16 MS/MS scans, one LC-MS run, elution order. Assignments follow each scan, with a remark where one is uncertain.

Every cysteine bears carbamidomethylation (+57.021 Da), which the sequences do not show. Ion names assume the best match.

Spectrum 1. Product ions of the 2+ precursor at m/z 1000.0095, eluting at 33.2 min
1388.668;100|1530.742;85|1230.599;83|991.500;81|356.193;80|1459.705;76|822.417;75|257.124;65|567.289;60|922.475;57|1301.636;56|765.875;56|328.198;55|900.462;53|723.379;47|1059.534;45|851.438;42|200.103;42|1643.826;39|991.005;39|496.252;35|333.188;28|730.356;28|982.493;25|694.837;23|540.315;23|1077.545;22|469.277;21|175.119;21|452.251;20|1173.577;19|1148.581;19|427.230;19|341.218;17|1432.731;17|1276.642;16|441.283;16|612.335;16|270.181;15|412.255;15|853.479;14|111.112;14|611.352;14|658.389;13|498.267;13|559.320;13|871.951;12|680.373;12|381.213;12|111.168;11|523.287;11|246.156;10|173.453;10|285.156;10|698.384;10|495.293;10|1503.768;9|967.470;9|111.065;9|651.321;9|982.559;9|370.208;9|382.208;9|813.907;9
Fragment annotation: 175.119 y(1) +R; 246.156 y(2) +A; 333.188 y(3) +S; 496.252 y(4) +Y; 567.289 y(5) +A; 723.379 y(7) +GV; 851.438 y(8) +Q; 922.475 y(9) +A; 1059.534 y(10) +H; 1173.577 y(11) +N; 1230.599 y(12) +G; 1301.636 y(13) +A; 651.321 y(13)^2; 1388.668 y(14) +S; 694.837 y(14)^2; 1459.705 y(15) +A; 730.356 y(15)^2; 1530.742 y(16) +A; 765.875 y(16)^2; 1643.826 y(17) +I; 822.417 y(17)^2; 871.951 y(18)^2 +V; 900.462 y(19)^2 +G; 200.103 b(2) +AQ; 257.124 b(3) +G; 356.193 b(4) +V; 469.277 b(5) +I; 540.315 b(6) +A; 611.352 b(7) +A; 698.384 b(8) +S; 1077.545 b(12); 1148.581 b(13) +A; 1276.642 b(14) +Q; 1432.731 b(16) +GV; 1503.768 b(17) +A; 813.907 y(17)-NH3^2; 452.251 b(5)-NH3; 523.287 b(6)-NH3; 680.373 b(8)-H2O; 328.198 a(4); 441.283 a(5); 991.005 prec-H2O^2; 991.500 prec-NH3^2; 270.181 internal GVI; 285.156 internal QGV; 341.218 internal GVIA
Top hit: AQGVIAASAGNHAQGVAYSAR (prob. 99%)

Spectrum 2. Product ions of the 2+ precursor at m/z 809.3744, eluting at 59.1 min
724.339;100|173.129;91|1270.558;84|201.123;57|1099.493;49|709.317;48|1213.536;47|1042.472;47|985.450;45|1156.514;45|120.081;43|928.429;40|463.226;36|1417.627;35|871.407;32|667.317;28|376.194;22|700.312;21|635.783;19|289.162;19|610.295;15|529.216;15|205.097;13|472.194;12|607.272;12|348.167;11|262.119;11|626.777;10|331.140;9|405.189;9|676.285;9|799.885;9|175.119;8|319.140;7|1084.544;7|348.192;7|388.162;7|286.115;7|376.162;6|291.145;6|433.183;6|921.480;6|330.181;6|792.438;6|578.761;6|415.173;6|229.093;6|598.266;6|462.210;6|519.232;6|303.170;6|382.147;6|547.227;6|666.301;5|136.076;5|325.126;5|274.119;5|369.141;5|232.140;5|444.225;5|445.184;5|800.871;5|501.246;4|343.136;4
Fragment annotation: 175.119 y(1) +R; 232.140 y(2) +G; 289.162 y(3) +G; 376.194 y(4) +S; 463.226 y(5) +S; 610.295 y(6) +F; 667.317 y(7) +G; 724.339 y(8) +G; 871.407 y(9) +F; 928.429 y(10) +G; 985.450 y(11) +G; 1042.472 y(12) +G; 1099.493 y(13) +G; 1156.514 y(14) +G; 578.761 y(14)^2; 1213.536 y(15) +G; 607.272 y(15)^2; 1270.558 y(16) +G; 635.783 y(16)^2; 1417.627 y(17) +F; 709.317 y(17)^2; 201.123 b(2) +SI; 348.192 b(3) +F; 598.266 y(15)-H2O^2; 626.777 y(16)-H2O^2; 700.312 y(17)-H2O^2; 330.181 b(3)-H2O; 444.225 b(5)-H2O; 501.246 b(6)-H2O; 173.129 a(2); 205.097 internal FG; 229.093 internal GGGG; 262.119 internal FGG; 319.140 internal FGGG; 120.081 Imm-F
Top hit: SIFGGGGGGGFGGFSSGGR (prob. 99%)

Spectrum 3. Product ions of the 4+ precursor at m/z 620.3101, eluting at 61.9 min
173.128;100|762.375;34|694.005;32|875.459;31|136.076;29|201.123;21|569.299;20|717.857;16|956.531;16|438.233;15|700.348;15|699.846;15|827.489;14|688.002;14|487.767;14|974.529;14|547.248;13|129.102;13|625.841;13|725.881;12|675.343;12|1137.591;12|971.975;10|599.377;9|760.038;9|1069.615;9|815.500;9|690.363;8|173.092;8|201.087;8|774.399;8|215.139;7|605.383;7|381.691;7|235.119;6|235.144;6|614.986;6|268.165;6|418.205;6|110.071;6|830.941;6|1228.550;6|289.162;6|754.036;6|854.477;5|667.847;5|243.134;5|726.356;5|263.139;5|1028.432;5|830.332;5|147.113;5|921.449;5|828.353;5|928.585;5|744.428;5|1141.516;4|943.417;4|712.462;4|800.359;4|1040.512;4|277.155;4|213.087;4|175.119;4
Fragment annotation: 175.119 y(1) +R; 289.162 y(3) +GG; 418.205 y(4) +E; 547.248 y(5) +E; 675.343 y(6) +K; 762.375 y(7) +S; 381.691 y(7)^2; 875.459 y(8) +L; 438.233 y(8)^2; 974.529 y(9) +V; 487.767 y(9)^2; 1137.591 y(10) +Y; 569.299 y(10)^2; 625.841 y(11)^2 +I; 690.363 y(12)^2 +E; 725.881 y(13)^2 +A; 921.449 y(16)^2 +DFE; 971.975 y(17)^2 +T; 1040.512 y(18)^2 +H; 694.005 y(18)^3; 726.356 y(19)^3 +P; 760.038 y(20)^3 +T; 201.123 b(2) +SI; 1228.550 b(11); 173.128 a(2); 173.092 internal EA-CO; 201.087 internal EA; 215.139 internal IT; 235.119 internal PH; 235.144 internal YV-CO; 243.134 internal EI; 263.139 internal YV; 277.155 internal IY; 110.071 Imm-H; 136.076 Imm-Y
Top hit: SITPHTDFEAEIYVLSKEEGGR (prob. 99%)

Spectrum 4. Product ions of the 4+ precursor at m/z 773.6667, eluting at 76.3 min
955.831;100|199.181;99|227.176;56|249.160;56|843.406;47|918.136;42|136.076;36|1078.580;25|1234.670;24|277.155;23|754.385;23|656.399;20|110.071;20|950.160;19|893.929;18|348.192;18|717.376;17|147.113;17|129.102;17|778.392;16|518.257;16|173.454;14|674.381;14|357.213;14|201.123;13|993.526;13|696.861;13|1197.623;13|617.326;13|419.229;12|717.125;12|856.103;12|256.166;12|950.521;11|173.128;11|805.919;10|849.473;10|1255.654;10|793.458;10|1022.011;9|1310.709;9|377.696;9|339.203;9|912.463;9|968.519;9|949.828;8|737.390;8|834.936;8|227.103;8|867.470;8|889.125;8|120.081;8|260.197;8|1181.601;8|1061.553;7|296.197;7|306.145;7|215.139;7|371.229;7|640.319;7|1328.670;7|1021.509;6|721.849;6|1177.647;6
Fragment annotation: 147.113 y(1) +K; 518.257 y(4) +NQE; 617.326 y(5) +V; 754.385 y(6) +H; 377.696 y(6)^2; 867.470 y(7) +L; 968.519 y(8) +T; 1197.623 y(10) +TQ; 1310.709 y(11) +L; 737.390 y(12)^2 +Y; 805.919 y(13)^2 +H; 856.103 y(21)^3; 889.125 y(22)^3 +V; 918.136 y(23)^3 +S; 955.831 y(24)^3 +I; 717.125 y(24)^4; 993.526 y(25)^3 +I; 227.176 b(2) +II; 129.102 y(1)-H2O; 199.181 a(2); 173.128 internal IS-CO; 201.123 internal IS; 215.139 internal LT; 249.160 internal YL-CO; 277.155 internal YL; 357.213 internal SVLG; 110.071 Imm-H; 136.076 Imm-Y; 717.376 y(24)^4+i
Top hit: IIISVLGREEEIEHYLTQTLHVNQEK (prob. 99%)

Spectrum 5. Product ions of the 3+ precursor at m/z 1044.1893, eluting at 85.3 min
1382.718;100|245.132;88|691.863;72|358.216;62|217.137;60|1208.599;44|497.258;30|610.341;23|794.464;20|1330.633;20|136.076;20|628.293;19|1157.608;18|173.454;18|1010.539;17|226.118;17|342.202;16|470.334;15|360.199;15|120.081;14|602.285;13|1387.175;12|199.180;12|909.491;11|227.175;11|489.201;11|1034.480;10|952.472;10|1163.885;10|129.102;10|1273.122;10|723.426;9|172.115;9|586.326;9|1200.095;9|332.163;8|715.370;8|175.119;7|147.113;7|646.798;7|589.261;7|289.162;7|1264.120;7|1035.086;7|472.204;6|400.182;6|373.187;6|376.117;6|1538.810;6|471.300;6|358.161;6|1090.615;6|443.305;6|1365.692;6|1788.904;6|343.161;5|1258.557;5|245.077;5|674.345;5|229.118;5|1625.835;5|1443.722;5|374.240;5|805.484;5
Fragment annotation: 175.119 y(1) +R; 289.162 y(2) +N; 360.199 y(3) +A; 497.258 y(4) +H; 610.341 y(5) +L; 723.426 y(6) +I; 794.464 y(7) +A; 909.491 y(8) +D; 1010.539 y(9) +T; 1157.608 y(10) +F; 1382.718 y(12) +PQ; 691.863 y(12)^2; 1538.810 y(14) +GV; 1625.835 y(15) +S; 1788.904 y(16) +Y; 952.472 y(17)^2 +D; 1208.599 y(22)^2; 1273.122 y(23)^2 +E; 1330.633 y(24)^2 +D; 1387.175 y(25)^2 +L; 1443.722 y(26)^2 +L; 245.132 b(2) +ML; 358.216 b(3) +L; 471.300 b(4) +L; 586.326 b(5) +D; 715.370 b(6) +E; 1365.692 y(12)-NH3; 1200.095 y(22)-NH3^2; 1264.120 y(23)-H2O^2; 217.137 a(2); 443.305 a(4); 199.180 internal LL-CO; 226.118 internal PQ; 227.175 internal LL; 229.118 internal LD; 245.077 internal DE; 342.202 internal LLD; 358.161 internal LDE; 373.187 internal PQF; 400.182 internal PTNS; 589.261 internal PQFTD; 628.293 internal PTNSLD; 120.081 Imm-F; 136.076 Imm-Y
Top hit: MLLLDEPTNSLDYSGVPQFTDAILHANR (prob. 99%)

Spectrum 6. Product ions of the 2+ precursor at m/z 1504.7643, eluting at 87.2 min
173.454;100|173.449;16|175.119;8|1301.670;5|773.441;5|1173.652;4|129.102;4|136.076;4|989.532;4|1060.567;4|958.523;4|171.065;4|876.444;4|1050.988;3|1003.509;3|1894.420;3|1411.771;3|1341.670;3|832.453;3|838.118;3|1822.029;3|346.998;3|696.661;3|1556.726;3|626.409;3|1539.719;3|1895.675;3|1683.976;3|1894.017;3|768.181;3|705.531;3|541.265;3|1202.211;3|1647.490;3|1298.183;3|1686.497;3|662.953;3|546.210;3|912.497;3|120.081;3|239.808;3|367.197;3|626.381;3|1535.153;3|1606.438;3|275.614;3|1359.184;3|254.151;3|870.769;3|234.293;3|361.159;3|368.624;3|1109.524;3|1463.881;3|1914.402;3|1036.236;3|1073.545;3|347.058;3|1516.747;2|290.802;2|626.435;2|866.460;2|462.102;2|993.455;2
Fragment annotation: 175.119 y(1) +R; 832.453 y(7); 1301.670 y(23)^2; 1359.184 y(24)^2 +D; 876.444 b(7); 989.532 b(8) +I; 1060.567 b(9) +A; 1173.652 b(10) +I; 136.076 Imm-Y
Top hit: YKDLQDIIAILGMDELSEEDKVTVDR (prob. 90%)

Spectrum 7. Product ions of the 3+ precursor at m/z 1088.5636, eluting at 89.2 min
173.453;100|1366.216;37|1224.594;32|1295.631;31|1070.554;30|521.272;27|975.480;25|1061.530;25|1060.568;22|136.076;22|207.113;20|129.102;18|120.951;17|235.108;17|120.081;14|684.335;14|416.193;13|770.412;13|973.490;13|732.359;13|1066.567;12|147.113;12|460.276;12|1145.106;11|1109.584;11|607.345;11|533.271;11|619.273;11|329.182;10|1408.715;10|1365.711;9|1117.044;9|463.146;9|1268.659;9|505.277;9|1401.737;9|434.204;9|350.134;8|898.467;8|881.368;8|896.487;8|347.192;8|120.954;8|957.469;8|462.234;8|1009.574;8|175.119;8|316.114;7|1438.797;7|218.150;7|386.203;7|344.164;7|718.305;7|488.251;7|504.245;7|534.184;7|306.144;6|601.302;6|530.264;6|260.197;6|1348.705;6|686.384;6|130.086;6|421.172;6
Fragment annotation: 147.113 y(1) +K; 260.197 y(2) +L; 1109.584 y(22)^2; 1145.106 y(23)^2 +A; 1366.216 y(27)^2; 1401.737 y(28)^2 +A; 462.234 b(5); 533.271 b(6) +A; 129.102 y(1)-H2O; 130.086 y(1)-NH3; 505.277 a(6); 120.081 Imm-F
Top hit: FGVSAAPVM[Oxidation]VAGAGAAVAAEAVEEKTEFDVILK (prob. 60%)

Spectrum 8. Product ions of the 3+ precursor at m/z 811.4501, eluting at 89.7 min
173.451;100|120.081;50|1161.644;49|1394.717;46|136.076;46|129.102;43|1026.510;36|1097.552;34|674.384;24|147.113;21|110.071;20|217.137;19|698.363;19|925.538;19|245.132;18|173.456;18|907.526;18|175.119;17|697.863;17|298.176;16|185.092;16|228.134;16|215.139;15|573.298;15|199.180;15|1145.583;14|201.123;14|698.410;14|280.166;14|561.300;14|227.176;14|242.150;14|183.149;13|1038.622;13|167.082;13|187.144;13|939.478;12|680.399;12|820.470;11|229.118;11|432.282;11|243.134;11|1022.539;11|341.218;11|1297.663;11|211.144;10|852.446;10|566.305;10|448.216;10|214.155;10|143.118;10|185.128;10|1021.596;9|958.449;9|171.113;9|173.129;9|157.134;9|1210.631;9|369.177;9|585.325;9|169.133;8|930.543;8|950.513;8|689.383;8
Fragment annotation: 147.113 y(1) +K; 173.129 y(3)^2 +VV; 432.282 y(4) +S; 689.383 y(6) +QE; 852.446 y(7) +Y; 939.478 y(8) +S; 1026.510 y(9) +S; 1097.552 y(10) +A; 1210.631 y(11) +L; 1297.663 y(12) +S; 1394.717 y(13) +P; 697.863 y(13)^2; 242.150 b(2) +QI; 585.325 b(5) +LET; 698.410 b(6) +I; 925.538 b(8) +LN; 1038.622 b(9) +I; 129.102 y(1)-H2O; 680.399 b(6)-H2O; 907.526 b(8)-H2O; 1021.596 b(9)-NH3; 214.155 a(2); 280.166 internal IPS-H2O; 298.176 internal IPS; 341.218 internal ILN; 136.076 Imm-Y; 698.363 y(13)^2+i
Top hit: QILETILNIPSLASSYQESVVK (prob. 99%)

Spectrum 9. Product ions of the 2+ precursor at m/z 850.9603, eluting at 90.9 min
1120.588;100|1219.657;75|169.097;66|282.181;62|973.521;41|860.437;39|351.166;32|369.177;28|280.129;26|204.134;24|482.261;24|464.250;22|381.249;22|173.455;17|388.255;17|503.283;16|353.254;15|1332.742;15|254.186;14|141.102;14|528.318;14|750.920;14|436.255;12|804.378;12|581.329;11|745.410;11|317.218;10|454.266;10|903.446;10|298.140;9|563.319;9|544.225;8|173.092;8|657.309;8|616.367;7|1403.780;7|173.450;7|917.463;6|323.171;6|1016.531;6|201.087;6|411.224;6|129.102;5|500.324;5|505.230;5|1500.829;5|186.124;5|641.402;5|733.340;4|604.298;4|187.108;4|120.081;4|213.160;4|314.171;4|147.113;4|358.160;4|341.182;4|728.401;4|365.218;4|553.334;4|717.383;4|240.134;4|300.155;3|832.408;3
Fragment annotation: 147.113 y(1) +K; 204.134 y(2) +G; 317.218 y(3) +I; 388.255 y(4) +A; 503.283 y(5) +D; 616.367 y(6) +I; 745.410 y(7) +E; 860.437 y(8) +D; 973.521 y(9) +I; 1120.588 y(10) +F; 1219.657 y(11) +V; 1332.742 y(12) +I; 1403.780 y(13) +A; 1500.829 y(14) +P; 750.920 y(14)^2; 201.087 b(2) +EA; 298.140 b(3) +P; 369.177 b(4) +A; 482.261 b(5) +I; 581.329 b(6) +V; 728.401 b(7) +F; 129.102 y(1)-H2O; 186.124 y(2)-H2O; 187.108 y(2)-NH3; 280.129 b(3)-H2O; 351.166 b(4)-H2O; 464.250 b(5)-H2O; 563.319 b(6)-H2O; 173.092 a(2); 341.182 a(4); 454.266 a(5); 553.334 a(6); 141.102 internal AP-CO; 169.097 internal AP; 213.160 internal IV; 240.134 internal APA; 282.181 internal PAI; 300.155 internal IDA; 358.160 internal IDE; 381.249 internal PAIV; 505.230 internal FIDE; 528.318 internal PAIVF; 641.402 internal PAIVFI; 120.081 Imm-F
Top hit: EAPAIVFIDEIDAIGK (prob. 99%)

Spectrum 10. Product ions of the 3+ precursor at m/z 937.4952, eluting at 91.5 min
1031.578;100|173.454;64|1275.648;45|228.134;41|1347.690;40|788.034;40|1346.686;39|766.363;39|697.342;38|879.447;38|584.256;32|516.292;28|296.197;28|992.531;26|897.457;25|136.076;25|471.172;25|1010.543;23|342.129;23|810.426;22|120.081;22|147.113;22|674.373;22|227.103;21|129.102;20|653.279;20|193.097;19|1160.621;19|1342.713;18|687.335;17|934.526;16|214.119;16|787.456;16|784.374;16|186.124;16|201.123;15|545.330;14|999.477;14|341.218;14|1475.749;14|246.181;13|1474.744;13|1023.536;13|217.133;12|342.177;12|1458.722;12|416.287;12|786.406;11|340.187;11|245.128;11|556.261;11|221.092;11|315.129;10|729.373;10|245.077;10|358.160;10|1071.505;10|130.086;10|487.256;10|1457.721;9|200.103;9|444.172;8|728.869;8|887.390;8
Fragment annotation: 147.113 y(1) +K; 246.181 y(2) +V; 416.287 y(4) +AV; 545.330 y(5) +E; 674.373 y(6) +E; 787.456 y(7) +I; 934.526 y(8) +F; 1031.578 y(9) +P; 516.292 y(9)^2; 1160.621 y(10) +E; 1275.648 y(11) +D; 1346.686 y(12) +A; 1474.744 y(13) +Q; 201.123 b(2) +LS; 784.374 b(7); 897.457 b(8) +I; 1010.543 b(9) +I; 129.102 y(1)-H2O; 130.086 y(1)-NH3; 1457.721 y(13)-NH3; 728.869 y(13)-H2O^2; 296.197 b(3)-H2O; 766.363 b(7)-H2O; 879.447 b(8)-H2O; 992.531 b(9)-H2O; 186.124 internal NV-CO; 200.103 internal QA; 214.119 internal NV; 217.133 internal PF-CO; 227.103 internal PE; 228.134 internal IN; 245.077 internal ED; 245.128 internal PF; 315.129 internal QAD; 340.187 internal LPE; 341.218 internal IIN; 342.129 internal PED; 342.177 internal NVQ; 358.160 internal DEI; 444.172 internal QADE; 471.172 internal PEDE; 487.256 internal EPFI; 584.256 internal PEDEI; 687.335 internal PFIEEA; 697.342 internal PEDEII; 120.081 Imm-F; 729.373 y(13)-H2O^2+i; 1347.690 y(12)+i; 1458.722 y(13)-NH3+i; 1475.749 y(13)+i
Top hit: LSLPEDEIIINVQADEPFIEEAVVK (prob. 99%)

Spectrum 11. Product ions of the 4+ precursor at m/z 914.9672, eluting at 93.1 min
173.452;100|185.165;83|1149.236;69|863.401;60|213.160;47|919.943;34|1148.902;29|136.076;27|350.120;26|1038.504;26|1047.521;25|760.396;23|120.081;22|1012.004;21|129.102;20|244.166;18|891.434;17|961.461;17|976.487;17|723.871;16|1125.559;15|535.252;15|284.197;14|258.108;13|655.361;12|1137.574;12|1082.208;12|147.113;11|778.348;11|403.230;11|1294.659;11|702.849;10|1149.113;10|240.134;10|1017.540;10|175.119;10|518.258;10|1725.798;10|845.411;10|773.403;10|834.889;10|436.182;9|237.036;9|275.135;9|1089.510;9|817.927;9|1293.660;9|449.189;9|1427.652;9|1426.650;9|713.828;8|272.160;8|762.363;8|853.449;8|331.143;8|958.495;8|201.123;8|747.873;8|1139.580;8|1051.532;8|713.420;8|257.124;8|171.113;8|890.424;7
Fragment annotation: 175.119 y(1) +R; 403.230 y(3) +VE; 518.258 y(4) +D; 760.396 y(7) +GGK; 891.434 y(8) +M; 1038.504 y(9) +F; 1137.574 y(10) +V; 1426.650 y(12) +CE; 713.828 y(12)^2; 778.348 y(13)^2 +E; 834.889 y(14)^2 +L; 1725.798 y(15) +G; 863.401 y(15)^2; 919.943 y(16)^2 +L; 976.487 y(17)^2 +L; 1012.004 y(18)^2 +A; 1047.521 y(19)^2 +A; 1082.208 y(32)^3; 1148.902 y(34)^3 +AE; 213.160 b(2) +VI; 284.197 b(3) +A; 817.927 b(18)^2; 853.449 b(19)^2 +A; 723.871 b(16)-H2O^2; 773.403 b(17)-H2O^2; 185.165 a(2); 171.113 internal VA; 201.123 internal TV; 257.124 internal AGQ; 272.160 internal VAT; 120.081 Imm-F; 1149.236 y(34)^3+i; 1427.652 y(12)+i
Top hit: VIAETGAGQHGVATATVAALLGLECEVFMGGKDVER (prob. 99%)

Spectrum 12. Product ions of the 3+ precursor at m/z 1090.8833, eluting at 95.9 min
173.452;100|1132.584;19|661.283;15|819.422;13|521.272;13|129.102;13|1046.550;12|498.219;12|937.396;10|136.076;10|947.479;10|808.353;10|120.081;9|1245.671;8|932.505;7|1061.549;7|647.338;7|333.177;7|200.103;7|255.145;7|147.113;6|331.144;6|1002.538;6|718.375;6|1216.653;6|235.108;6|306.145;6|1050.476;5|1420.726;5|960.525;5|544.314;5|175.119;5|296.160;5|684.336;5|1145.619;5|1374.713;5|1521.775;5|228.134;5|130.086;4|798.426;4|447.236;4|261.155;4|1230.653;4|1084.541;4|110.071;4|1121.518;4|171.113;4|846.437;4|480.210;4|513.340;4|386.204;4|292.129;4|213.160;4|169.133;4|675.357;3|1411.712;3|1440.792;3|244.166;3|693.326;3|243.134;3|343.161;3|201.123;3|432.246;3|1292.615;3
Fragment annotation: 147.113 y(1) +K; 846.437 y(7); 947.479 y(8) +T; 1046.550 y(9) +V; 1145.619 y(10) +V; 1216.653 y(11) +A; 544.314 b(5); 960.525 b(9); 129.102 y(1)-H2O; 130.086 y(1)-NH3; 386.204 y(3)-NH3; 120.081 Imm-F; 136.076 Imm-Y
Top hit: ALPVYAIMTLAATGSEM[Oxidation]NGFAVVTNDTIQQK (prob. 80%); or ALPVYAIM[Oxidation]TLAATGSEMNGFAVVTNDTIQQK (prob. 10%)
Same sequence; the site is what is uncertain.

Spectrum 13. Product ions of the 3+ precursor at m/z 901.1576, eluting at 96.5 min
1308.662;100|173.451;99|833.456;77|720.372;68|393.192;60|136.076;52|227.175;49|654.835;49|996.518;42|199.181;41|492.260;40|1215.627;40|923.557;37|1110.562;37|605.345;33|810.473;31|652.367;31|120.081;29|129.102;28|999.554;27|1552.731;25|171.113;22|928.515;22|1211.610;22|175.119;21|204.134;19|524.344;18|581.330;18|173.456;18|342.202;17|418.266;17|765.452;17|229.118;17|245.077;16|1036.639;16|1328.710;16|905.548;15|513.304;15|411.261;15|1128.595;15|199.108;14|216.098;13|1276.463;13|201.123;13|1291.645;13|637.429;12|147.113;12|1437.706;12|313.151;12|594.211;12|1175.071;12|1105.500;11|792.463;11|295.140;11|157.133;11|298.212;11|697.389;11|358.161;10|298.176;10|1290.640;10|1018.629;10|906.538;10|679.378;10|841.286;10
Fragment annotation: 175.119 y(1) +R; 393.192 y(3) +SM; 492.260 y(4) +V; 605.345 y(5) +I; 720.372 y(6) +D; 833.456 y(7) +L; 996.518 y(8) +Y; 1110.562 y(9) +N; 1211.610 y(10) +T; 1308.662 y(11) +P; 654.835 y(11)^2; 1437.706 y(12) +E; 1552.731 y(13) +D; 227.175 b(2) +LL; 298.212 b(3) +A; 513.304 b(5) +TN; 697.389 b(7) +PS; 810.473 b(8) +L; 923.557 b(9) +L; 1036.639 b(10) +L; 1291.645 y(11)-NH3; 679.378 b(7)-H2O; 792.463 b(8)-H2O; 905.548 b(9)-H2O; 906.538 b(9)-NH3; 1018.629 b(10)-H2O; 199.181 a(2); 171.113 internal PT-CO; 199.108 internal PT; 201.123 internal SL; 216.098 internal TN; 229.118 internal LD; 245.077 internal DE; 295.140 internal TNP-H2O; 298.176 internal PSL; 313.151 internal TNP; 342.202 internal LLD; 358.161 internal LDE; 411.261 internal PSLL; 524.344 internal PSLLL; 637.429 internal PSLLLL; 136.076 Imm-Y
Top hit: LLATNPSLLLLDEPTNYLDIVSMR (prob. 99%)

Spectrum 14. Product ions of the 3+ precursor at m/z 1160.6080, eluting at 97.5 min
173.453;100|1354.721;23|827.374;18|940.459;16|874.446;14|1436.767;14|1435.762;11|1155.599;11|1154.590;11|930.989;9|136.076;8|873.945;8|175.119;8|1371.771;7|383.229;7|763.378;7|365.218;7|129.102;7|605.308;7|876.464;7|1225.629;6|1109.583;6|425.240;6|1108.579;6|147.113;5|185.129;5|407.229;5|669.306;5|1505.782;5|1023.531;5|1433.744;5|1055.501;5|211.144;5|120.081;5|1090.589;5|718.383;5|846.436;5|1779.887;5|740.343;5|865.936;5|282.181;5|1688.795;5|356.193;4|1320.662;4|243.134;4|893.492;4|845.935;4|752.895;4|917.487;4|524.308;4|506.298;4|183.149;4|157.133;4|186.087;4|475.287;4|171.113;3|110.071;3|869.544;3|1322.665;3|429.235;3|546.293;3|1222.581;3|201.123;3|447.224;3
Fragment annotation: 175.119 y(1) +R; 669.306 y(5); 740.343 y(6) +A; 827.374 y(7) +S; 940.459 y(8) +L; 1154.590 y(10) +TI; 1225.629 y(11) +A; 1435.762 y(13) +PL; 718.383 y(13)^2; 546.293 b(5); 893.492 b(8) +PIH; 1108.579 b(11) +GSA; 1320.662 b(13) +PD; 1433.744 b(14) +I; 752.895 b(15)^2 +A; 873.945 b(18)^2 +GQG; 605.308 y(5)-CH4SO; 763.378 y(7)-CH4SO; 876.464 y(8)-CH4SO; 1090.589 y(10)-CH4SO; 1371.771 y(13)-CH4SO; 129.102 a(2); 282.181 internal PLA; 356.193 internal GQGI; 383.229 internal PLAT; 447.224 internal GLFE; 110.071 Imm-H; 120.081 Imm-F; 874.446 b(18)^2+i; 1109.583 b(11)+i; 1155.599 y(10)+i; 1436.767 y(13)+i
Top hit: VGLFEPIHGSAPDIAGQGIANPLATILSASM[Oxidation]M[Oxidation]LR (prob. 90%)

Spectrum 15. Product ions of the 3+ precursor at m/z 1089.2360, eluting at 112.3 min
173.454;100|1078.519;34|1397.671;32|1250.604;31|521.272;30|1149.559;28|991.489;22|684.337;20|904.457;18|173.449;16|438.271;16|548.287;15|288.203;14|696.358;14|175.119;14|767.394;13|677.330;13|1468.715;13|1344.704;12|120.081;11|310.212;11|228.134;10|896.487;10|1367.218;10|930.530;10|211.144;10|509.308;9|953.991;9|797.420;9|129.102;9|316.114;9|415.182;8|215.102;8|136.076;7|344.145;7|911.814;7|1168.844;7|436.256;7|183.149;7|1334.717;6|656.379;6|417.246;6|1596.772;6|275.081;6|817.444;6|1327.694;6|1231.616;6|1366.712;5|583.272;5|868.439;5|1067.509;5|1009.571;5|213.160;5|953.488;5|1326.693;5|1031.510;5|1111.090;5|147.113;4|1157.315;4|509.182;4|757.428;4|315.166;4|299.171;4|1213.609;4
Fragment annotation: 175.119 y(1) +R; 288.203 y(2) +I; 417.246 y(3) +E; 548.287 y(4) +M; 677.330 y(5) +E; 904.457 y(7) +NI; 991.489 y(8) +S; 1078.519 y(9) +S; 1149.559 y(10) +A; 1250.604 y(11) +T; 1397.671 y(12) +F; 1468.715 y(13) +A; 1596.772 y(14) +Q; 215.102 b(2) +VD; 344.145 b(3) +E; 415.182 b(4) +A; 583.272 b(6) +PA; 696.358 b(7) +L; 767.394 b(8) +A; 868.439 b(9) +T; 1031.510 b(10) +Y; 1231.616 b(12) +SL; 1344.704 b(13) +L; 1213.609 b(12)-H2O; 1326.693 b(13)-H2O; 213.160 internal IV; 228.134 internal VQ; 299.171 internal VQA; 315.166 internal SNI; 316.114 internal DEA; 120.081 Imm-F; 136.076 Imm-Y; 1327.694 b(13)-H2O+i
Top hit: VDEAPALATYSLLP[Oxidation]IVQAFTASSNIEMEIR (prob. 90%)

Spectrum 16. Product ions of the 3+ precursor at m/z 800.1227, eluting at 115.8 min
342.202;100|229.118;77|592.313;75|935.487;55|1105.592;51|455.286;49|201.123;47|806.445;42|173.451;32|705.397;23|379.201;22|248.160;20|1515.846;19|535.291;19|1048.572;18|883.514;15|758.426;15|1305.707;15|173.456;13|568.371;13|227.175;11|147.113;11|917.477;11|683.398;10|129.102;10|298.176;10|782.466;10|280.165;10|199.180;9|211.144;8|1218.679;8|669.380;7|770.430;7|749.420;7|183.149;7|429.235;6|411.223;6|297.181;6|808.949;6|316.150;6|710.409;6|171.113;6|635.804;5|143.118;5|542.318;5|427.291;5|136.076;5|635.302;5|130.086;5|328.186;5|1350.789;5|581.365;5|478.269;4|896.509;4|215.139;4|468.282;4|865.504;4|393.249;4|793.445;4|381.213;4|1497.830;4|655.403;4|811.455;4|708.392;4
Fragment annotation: 147.113 y(1) +K; 248.160 y(2) +T; 379.201 y(3) +M; 478.269 y(4) +V; 535.291 y(5) +G; 592.313 y(6) +G; 705.397 y(7) +L; 806.445 y(8) +T; 935.487 y(9) +E; 1048.572 y(10) +I; 1105.592 y(11) +G; 1218.679 y(12) +L; 1305.707 y(13) +S; 1515.846 y(15) +PL; 758.426 y(15)^2; 808.949 y(16)^2 +T; 229.118 b(2) +DI; 342.202 b(3) +L; 455.286 b(4) +L; 568.371 b(5) +L; 683.398 b(6) +D; 782.466 b(7) +V; 883.514 b(8) +T; 1350.789 b(13); 129.102 y(1)-H2O; 130.086 y(1)-NH3; 917.477 y(9)-H2O; 1497.830 y(15)-H2O; 749.420 y(15)-H2O^2; 865.504 b(8)-H2O; 201.123 a(2); 427.291 a(4); 655.403 a(6); 143.118 internal LG-CO; 171.113 internal LG; 183.149 internal PL-CO; 199.180 internal IL-CO; 211.144 internal PL; 215.139 internal TL; 227.175 internal IL; 280.165 internal VTP-H2O; 298.176 internal VTP; 316.150 internal DVT; 328.186 internal LDV; 429.235 internal LDVT; 468.282 internal PLSLG; 581.365 internal PLSLGI
Top hit: DILLLDVTPLSLGIETLGGVMTK (prob. 99%)

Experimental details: Organisms in this study: Sulfurospirillum multivorans and Sulfurospirillum cavolei NBRC 109482. Cells lysed by bead mill; crude extract run briefly into SDS gel, band excised, reduced, alkylated, trypsin digested, ZipTip desalted; nano-LC C18 90 min gradient, Orbitrap Fusion DDA with HCD. Sample conditions: material: cells; extract: crude extract, short SDS gel cleanup. The peptides result from digestion with trypsin. Instrument: Orbitrap Fusion, HCD.